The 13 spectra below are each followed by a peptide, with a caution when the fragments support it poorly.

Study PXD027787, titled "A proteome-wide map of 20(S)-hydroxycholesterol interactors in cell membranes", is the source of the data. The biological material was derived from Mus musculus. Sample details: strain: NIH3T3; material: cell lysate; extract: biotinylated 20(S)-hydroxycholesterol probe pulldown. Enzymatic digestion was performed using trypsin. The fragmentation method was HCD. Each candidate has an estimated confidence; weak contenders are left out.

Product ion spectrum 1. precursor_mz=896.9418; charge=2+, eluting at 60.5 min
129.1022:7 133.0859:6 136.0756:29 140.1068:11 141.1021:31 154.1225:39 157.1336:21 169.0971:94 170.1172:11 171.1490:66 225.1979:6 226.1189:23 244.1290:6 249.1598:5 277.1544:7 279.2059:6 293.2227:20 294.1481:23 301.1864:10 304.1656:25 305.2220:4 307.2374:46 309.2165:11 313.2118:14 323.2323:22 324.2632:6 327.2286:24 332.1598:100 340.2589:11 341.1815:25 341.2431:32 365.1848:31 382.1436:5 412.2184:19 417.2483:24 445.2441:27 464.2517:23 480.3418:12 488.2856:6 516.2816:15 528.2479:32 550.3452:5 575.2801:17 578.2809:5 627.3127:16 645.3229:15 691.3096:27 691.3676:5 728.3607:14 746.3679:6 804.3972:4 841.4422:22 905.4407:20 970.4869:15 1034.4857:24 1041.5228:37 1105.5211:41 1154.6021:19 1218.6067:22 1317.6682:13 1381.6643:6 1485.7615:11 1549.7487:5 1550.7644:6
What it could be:
1. [Carbamyl]-SIPAYLAETLYYAM[Oxidation]K - 90%
Peak annotations:
internal-PAY	332.1598
y9	1105.5211
y9-CH4SO	1041.5228
y4	528.2479
y3	365.1848
imm. Y	136.0756
y5	691.3096
internal-IPAY	445.2441
b3	341.1815
y8	1034.4857
y2	294.1481
b2-H2O	226.1189
y4-CH4SO	464.2517
y10	1218.6067
y7-CH4SO	841.4422
y7	905.4407
y10-CH4SO	1154.6021
b4	412.2184
b5	575.2801
y5-CH4SO	627.3127
internal-PAYLA	516.2816
y8-CH4SO	970.4869
internal-PAYLAE	645.3229
y11-CH4SO	1317.6682
y13-CH4SO	1485.7615
y3-CH4SO	301.1864
y1-H2O	129.1022
y11	1381.6643
b2	244.1290
y13 iso1	1550.7644
y13	1549.7487
internal-YAM[Oxidation]	382.1436
y6	804.3972

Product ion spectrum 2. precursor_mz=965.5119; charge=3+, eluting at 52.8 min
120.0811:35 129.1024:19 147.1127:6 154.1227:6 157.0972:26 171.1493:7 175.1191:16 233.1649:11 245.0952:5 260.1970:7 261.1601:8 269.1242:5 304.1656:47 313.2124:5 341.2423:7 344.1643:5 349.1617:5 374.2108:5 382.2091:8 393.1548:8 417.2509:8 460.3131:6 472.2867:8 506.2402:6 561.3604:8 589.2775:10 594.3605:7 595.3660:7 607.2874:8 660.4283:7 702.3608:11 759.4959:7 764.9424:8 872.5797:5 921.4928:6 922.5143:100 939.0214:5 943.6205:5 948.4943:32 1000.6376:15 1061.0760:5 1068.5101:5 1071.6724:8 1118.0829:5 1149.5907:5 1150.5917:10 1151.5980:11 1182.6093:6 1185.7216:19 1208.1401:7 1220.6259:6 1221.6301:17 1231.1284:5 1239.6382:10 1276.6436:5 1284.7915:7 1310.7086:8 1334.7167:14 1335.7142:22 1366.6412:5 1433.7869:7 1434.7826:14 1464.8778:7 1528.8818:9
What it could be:
1. [Carbamyl]-LFLNEDDKPHNPM[Oxidation]VNAGAIVVTSLIK - 90%
Peak annotations:
b2	304.1656
imm. F	120.0811
b1	157.0972
a1	129.1024
y12	1185.7216
y10	1000.6376
internal-FL-CO	233.1649
y23++	1239.6382
y15	1528.8818
y5	561.3604
internal-FL	261.1601
y15++	764.9424
y11	1071.6724
b3	417.2509
y13	1284.7915
y7	759.4959
y2	260.1970
y6	660.4283
y15-CH4SO	1464.8778
y1	147.1127
y4	460.3131
y22++	1182.6093
internal-PM[Oxidation]	245.0952
y8	872.5797
y21++	1118.0829
internal-PHN	349.1617
internal-PM[Oxidation]V	344.1643
b19++	1068.5101
b11	1366.6412
y18++	939.0214
y9	943.6205
y23-NH3++	1231.1284

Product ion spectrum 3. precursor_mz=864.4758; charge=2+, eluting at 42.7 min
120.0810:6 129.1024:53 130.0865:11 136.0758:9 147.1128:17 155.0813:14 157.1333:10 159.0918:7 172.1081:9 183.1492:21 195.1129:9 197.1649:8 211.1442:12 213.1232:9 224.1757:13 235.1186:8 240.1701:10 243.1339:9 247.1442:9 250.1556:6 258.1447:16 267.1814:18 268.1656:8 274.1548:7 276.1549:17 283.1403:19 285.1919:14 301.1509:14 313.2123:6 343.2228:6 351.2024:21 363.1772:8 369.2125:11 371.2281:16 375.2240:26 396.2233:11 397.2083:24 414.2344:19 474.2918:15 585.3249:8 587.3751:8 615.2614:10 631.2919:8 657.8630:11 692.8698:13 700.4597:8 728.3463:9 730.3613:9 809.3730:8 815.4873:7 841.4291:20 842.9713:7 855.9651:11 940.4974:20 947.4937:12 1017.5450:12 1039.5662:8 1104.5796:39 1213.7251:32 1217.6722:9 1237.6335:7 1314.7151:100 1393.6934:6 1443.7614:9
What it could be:
1. [Carbamyl]-KLEPISSDDLLVVEK - 90%
Peak annotations:
y12	1314.7151
y1-H2O	129.1024
y10	1104.5796
y3	375.2240
b3-NH3	397.2083
internal-PI-CO	183.1492
b3	414.2344
b2-H2O	267.1814
y1	147.1128
y2	276.1549
y2-H2O	258.1447
y4	474.2918
b2	285.1919
internal-PI	211.1442
y9	1017.5450
b3-H2O	396.2233
y12++	657.8630
precursor-NH3++	855.9651
y1-NH3	130.0865
internal-PISSDD	615.2614
y11	1217.6722
internal-LE	243.1339
b1	172.1081
y13	1443.7614
b2-NH3	268.1656
y6	700.4597
y5	587.3751
b11-NH3	1237.6335
y7	815.4873

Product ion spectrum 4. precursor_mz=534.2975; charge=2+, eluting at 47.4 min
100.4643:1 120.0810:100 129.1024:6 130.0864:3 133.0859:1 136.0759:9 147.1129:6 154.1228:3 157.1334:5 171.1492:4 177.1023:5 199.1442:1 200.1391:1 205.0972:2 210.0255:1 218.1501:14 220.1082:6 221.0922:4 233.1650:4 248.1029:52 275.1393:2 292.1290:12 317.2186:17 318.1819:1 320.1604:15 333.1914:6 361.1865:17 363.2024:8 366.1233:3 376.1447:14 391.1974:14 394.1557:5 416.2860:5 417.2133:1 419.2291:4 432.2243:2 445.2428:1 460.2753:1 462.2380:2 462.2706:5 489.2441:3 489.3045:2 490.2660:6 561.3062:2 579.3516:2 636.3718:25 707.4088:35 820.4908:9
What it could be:
1. [Carbamyl]-GFLAGYVVAK - 85%
2. another sequence or form - 15%
Peak annotations:
imm. F	120.0810
b2	248.1029
y7	707.4088
y6	636.3718
b3	361.1865
y3	317.2186
internal-GYV	320.1604
internal-AGYV	391.1974
y2	218.1501
internal-AGY	292.1290
imm. Y	136.0759
y8	820.4908
a3	333.1914
y1	147.1129
y1-H2O	129.1024
a2	220.1082
y4	416.2860
internal-VV-CO	171.1492
internal-GY	221.0922
internal-GYVV	419.2291
b5	489.2441
y1-NH3	130.0864
b4	432.2243
y5	579.3516
internal-VV	199.1442
y2-H2O	200.1391

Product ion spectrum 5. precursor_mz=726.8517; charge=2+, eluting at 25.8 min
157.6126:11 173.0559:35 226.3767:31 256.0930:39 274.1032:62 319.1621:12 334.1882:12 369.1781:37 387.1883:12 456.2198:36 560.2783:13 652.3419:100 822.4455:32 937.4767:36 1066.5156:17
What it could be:
1. [Carbamyl]-ETLEDGLPVHDGK - 90%
Peak annotations:
y6	652.3419
b2	274.1032
b2-H2O	256.0930
b3-H2O	369.1781
y9	937.4767
y4	456.2198
b1	173.0559
y8	822.4455
y10	1066.5156
y3	319.1621
b3	387.1883
internal-PVH	334.1882

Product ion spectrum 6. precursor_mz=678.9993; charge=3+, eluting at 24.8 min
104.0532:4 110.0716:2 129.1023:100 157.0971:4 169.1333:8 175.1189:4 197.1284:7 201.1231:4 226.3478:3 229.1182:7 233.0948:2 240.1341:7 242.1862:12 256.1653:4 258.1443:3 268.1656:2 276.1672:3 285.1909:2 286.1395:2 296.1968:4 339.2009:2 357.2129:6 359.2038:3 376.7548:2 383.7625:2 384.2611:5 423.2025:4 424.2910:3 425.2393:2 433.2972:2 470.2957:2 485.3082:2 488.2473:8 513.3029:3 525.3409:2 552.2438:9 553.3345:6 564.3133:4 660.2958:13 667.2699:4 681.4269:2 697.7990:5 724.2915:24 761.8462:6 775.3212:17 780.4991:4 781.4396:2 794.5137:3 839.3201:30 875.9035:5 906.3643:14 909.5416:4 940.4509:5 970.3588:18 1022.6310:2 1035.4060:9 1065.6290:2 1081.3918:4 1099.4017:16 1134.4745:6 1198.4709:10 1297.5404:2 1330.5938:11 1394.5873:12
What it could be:
1. [Carbamyl]-IKVEKPVVEMDGDEM[Oxidation]TR - 90%
Peak annotations:
a1	129.1023
y7	839.3201
y6	724.2915
y8	970.3588
y7-CH4SO	775.3212
y9	1099.4017
y8-CH4SO	906.3643
y6-CH4SO	660.2958
y12	1394.5873
y12-CH4SO	1330.5938
y10	1198.4709
y9-CH4SO	1035.4060
y4	552.2438
internal-PV-CO	169.1333
y4-CH4SO	488.2473
internal-EK-H2O	240.1341
internal-PV	197.1284
internal-VE	229.1182
y10-CH4SO	1134.4745
y13++	761.8462
internal-KVE	357.2129
y15++	875.9035
y12++	697.7990
b3	384.2611
y9-H2O	1081.3918
internal-PVV	296.1968
y1	175.1189
y3	423.2025
internal-VE-CO	201.1231
b1	157.0971
imm. M	104.0532
y5	667.2699
y3-CH4SO	359.2038
internal-EK	258.1443
b4	513.3029
internal-KPVV	424.2910
y2	276.1672
a4	485.3082
internal-KVE-H2O	339.2009
b2-NH3	268.1656
b2	285.1909
y11	1297.5404
b9	1065.6290
internal-PVVE	425.2393

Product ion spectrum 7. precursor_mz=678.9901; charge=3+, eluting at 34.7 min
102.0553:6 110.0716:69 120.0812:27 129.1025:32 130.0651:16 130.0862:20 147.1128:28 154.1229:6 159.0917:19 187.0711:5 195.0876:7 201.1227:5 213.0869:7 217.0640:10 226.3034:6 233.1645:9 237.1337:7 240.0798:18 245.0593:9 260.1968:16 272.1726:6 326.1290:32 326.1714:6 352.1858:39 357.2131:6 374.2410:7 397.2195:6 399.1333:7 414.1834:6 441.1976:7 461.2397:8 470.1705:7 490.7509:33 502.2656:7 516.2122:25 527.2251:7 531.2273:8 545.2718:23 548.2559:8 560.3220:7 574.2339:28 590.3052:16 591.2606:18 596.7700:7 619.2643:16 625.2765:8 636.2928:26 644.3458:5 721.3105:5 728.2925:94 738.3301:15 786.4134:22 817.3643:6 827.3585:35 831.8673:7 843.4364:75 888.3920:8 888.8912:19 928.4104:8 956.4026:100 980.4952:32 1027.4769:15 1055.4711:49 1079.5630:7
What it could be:
1. M[Oxidation]D[Dehydrated]ISAPDVEVHGPEWNLK - 60%
2. M[Oxidation]DIS[Dehydrated]APDVEVHGPEWNLK - 15%
3. M[Oxidation]DISAPD[Dehydrated]VEVHGPEWNLK - 10%
4. another sequence or form - 15%
Positional isomers that this scan does not fully resolve.
Peak annotations for the first candidate:
b9	956.4026
b7	728.2925
y7	843.4364
imm. H	110.0716
b10	1055.4711
b8	827.3585
y8++	490.7509
y8	980.4952
y1-H2O	129.1025
y1	147.1128
b5	516.2122
y6	786.4134
y1-NH3	130.0862
imm. W	159.0917
y2	260.1968
a10	1027.4769
b14++	738.3301
a2	217.0640
b2	245.0593
b16++	888.3920
b12++	625.2765
a9	928.4104
y9	1079.5630
internal-HG	195.0876
internal-PDVE	441.1976
internal-VH	237.1337
internal-PD	213.0869
internal-PEWN	527.2251
y3	374.2410
b11++	596.7700
y4	560.3220
y3-NH3	357.2131
imm. E	102.0553
internal-IS	201.1227

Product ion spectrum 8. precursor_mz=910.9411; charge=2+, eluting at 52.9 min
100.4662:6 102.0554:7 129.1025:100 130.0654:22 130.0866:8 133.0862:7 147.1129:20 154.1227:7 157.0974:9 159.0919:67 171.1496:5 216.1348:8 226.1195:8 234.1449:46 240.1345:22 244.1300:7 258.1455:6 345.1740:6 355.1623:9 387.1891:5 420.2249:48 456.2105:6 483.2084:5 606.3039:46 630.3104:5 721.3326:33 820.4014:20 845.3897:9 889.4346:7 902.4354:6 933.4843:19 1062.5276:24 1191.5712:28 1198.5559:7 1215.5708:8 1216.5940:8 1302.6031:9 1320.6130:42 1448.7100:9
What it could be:
1. [Carbamyl]-LSEKEEEIVDWWSK - 90%
Peak annotations:
a1	129.1025
imm. W	159.0919
y3	420.2249
y2	234.1449
y4	606.3039
y10	1320.6130
y5	721.3326
y9	1191.5712
y8	1062.5276
internal-EK-H2O	240.1345
y6	820.4014
y1	147.1129
y7	933.4843
y10-H2O	1302.6031
b3-H2O	355.1623
y11	1448.7100
b1	157.0974
b10	1215.5708
y1-NH3	130.0866
b2-H2O	226.1195
a2	216.1348
imm. E	102.0554
b2	244.1300
b10-NH3	1198.5559
precursor-NH3++	902.4354
a3	345.1740
internal-EK	258.1455
internal-EKE	387.1891
b5	630.3104

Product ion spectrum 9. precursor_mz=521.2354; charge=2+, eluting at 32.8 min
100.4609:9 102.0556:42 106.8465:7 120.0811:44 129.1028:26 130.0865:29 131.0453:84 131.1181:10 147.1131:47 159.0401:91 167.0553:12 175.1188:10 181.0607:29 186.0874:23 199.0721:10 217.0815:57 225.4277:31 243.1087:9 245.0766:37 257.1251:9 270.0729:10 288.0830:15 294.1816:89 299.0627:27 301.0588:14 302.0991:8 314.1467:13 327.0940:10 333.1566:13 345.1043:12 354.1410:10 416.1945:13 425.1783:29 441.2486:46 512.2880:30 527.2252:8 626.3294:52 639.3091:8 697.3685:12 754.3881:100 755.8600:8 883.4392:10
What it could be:
1. [Carbamyl]-DEGANAFFK - 90%
Peak annotations:
y7	754.3881
b1	159.0401
y2	294.1816
a1	131.0453
y5	626.3294
y1	147.1131
y3	441.2486
imm. F	120.0811
imm. E	102.0556
y4	512.2880
y1-NH3	130.0865
y1-H2O	129.1028
internal-AN	186.0874
b2	288.0830
internal-GANA	314.1467
internal-NAF	333.1566
b3	345.1043
y6	697.3685
b2-H2O	270.0729
y8	883.4392
b3-H2O	327.0940
internal-GAN	243.1087
internal-ANA	257.1251

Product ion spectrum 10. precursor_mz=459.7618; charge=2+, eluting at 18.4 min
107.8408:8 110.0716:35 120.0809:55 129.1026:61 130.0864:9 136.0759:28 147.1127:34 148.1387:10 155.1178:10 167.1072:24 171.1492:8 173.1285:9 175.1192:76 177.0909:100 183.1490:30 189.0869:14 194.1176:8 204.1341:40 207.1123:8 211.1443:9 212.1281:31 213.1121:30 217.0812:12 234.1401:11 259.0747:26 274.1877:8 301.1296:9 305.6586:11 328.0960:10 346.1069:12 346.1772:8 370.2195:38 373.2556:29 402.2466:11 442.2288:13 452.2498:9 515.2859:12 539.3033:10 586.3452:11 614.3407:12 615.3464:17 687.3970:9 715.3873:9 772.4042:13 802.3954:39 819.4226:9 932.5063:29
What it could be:
1. [Carbamyl]-RGIPFTGK - 65%
2. another sequence or form - 35%
Peak annotations:
y1-H2O	129.1026
imm. F	120.0809
y2	204.1341
b3	370.2195
y1	147.1127
b7	772.4042
b5	614.3407
a5	586.3452
b4++	234.1401
a6	687.3970
b6	715.3873
y1-NH3	130.0864
y4	452.2498
internal-PFT	346.1772

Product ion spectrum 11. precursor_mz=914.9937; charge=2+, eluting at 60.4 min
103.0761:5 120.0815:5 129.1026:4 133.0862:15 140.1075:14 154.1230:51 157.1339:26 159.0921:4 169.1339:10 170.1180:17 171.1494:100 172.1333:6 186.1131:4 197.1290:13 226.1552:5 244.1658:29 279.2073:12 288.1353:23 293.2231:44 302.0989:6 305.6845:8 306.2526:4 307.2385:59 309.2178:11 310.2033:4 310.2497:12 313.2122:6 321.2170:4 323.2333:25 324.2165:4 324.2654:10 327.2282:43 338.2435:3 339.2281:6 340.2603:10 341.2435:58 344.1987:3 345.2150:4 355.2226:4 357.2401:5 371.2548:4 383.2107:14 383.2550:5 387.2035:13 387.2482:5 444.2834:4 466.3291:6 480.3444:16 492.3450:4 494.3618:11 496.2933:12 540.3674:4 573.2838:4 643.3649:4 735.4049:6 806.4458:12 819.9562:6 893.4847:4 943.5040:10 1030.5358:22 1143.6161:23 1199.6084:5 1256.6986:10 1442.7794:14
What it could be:
1. [Carbamyl]-FPVWIISHAGFSVTPK - 90%
Peak annotations:
y2	244.1658
b2	288.1353
y11	1143.6161
y10	1030.5358
internal-PVW	383.2107
y13	1442.7794
b3	387.2035
internal-PVWI	496.2933
y8	806.4458
y9	943.5040
y12	1256.6986
y7	735.4049
y15++	819.9562
imm. F	120.0815
y2-H2O	226.1552
y4	444.2834
y1-H2O	129.1026
imm. W	159.0921
y3	345.2150
b4	573.2838

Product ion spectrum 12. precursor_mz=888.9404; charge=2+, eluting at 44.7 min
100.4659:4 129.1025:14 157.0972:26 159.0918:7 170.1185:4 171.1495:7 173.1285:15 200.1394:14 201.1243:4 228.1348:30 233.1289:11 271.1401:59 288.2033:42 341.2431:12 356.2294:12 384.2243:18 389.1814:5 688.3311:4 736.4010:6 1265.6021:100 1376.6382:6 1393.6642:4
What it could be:
1. [Carbamyl]-LNIQPSETDYAVDIR - 40%
2. another sequence or form - 60%
Peak annotations:
y11	1265.6021
b2	271.1401
y2	288.2033
internal-NI	228.1348
b1	157.0972
b3	384.2243
internal-NI-CO	200.1394
a1	129.1025
a3	356.2294
y12-NH3	1376.6382
y6	736.4010
y12	1393.6642
y12-H2O++	688.3311

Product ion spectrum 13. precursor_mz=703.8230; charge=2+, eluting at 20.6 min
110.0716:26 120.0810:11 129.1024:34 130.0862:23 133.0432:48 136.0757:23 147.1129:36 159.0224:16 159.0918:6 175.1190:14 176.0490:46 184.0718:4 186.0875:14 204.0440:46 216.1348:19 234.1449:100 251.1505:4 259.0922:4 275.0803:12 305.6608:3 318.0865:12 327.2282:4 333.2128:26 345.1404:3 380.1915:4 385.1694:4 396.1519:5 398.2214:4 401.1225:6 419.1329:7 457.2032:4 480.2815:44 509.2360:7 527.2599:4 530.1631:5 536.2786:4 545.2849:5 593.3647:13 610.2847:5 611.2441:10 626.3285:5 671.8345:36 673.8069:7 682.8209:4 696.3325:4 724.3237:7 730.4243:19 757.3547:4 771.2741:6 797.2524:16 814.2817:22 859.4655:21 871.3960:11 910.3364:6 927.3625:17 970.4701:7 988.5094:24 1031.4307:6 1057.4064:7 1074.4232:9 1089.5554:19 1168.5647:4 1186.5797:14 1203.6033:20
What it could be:
1. [Carbamyl]-C[Carbamidomethyl]NTEEHIFVSK - 90%
Peak annotations:
y2	234.1449
imm. C(cam)	133.0432
b1	204.0440
a1	176.0490
y4	480.2815
y1	147.1129
y1-H2O	129.1024
imm. H	110.0716
y3	333.2128
y8	988.5094
y1-NH3	130.0862
b6	814.2817
y7	859.4655
y10	1203.6033
y9	1089.5554
y6	730.4243
y2-H2O	216.1348
b7	927.3625
b6-NH3	797.2524
y10-NH3	1186.5797
y5	593.3647
b2	318.0865
imm. F	120.0810
b8	1074.4232
internal-EEHI	509.2360
b3	419.1329
b8-NH3	1057.4064
b3-H2O	401.1225
b7-NH3	910.3364
internal-EEH	396.1519
b4-H2O	530.1631
y9++	545.2849
y9-H2O++	536.2786
internal-EHI	380.1915
internal-HIF	398.2214
internal-EHIF	527.2599
internal-EE	259.0922
internal-HI	251.1505
internal-NTE	345.1404